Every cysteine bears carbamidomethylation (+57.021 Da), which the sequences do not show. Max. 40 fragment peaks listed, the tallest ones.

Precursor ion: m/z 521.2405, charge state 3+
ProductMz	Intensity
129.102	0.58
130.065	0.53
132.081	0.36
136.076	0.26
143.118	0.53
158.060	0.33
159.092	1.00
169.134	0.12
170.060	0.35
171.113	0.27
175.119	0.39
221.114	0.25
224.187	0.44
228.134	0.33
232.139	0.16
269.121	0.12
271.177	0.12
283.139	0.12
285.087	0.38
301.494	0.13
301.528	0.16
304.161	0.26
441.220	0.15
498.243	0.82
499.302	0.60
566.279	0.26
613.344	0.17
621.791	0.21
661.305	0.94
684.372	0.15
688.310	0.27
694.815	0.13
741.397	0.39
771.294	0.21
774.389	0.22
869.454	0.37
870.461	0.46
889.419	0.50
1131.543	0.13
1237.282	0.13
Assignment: WDEGGKDIYGHER (confidence 0.99)
Precursor error: +2.5 ppm; Share of listed intensity explained: 44%; Cleavages seen: 9 of 12; From protein: ATP-dependent 6-phosphofructokinase (pfkA, A0ABY6I228); Position in protein: 233-245; Measured neutral mass: 1560.700 Da; Order not fixed by the main ion series: D2-E3, G4-K6
Annotated peaks:
  175.119 y_1
  304.161 y_2
  441.220 y_3
  221.114 y_3++
  498.243 y_4
  661.305 y_5
  774.389 y_6
  889.419 y_7
  1131.543 y_10
  566.279 y_10++
  688.310 y_12++
  621.791 y_11-H2O++
  771.294 b_7-NH3
  136.076 imm. Y
  159.092 imm. W

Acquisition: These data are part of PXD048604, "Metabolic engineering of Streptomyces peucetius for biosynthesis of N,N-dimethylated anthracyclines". Taxon: Streptomyces peucetius subsp. caesius. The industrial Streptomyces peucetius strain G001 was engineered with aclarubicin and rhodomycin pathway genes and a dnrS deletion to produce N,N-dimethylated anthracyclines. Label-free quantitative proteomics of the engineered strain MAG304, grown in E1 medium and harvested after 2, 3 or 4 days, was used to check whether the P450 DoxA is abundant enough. The enzyme used for digestion was trypsin. Measured on Q Exactive HF (HCD).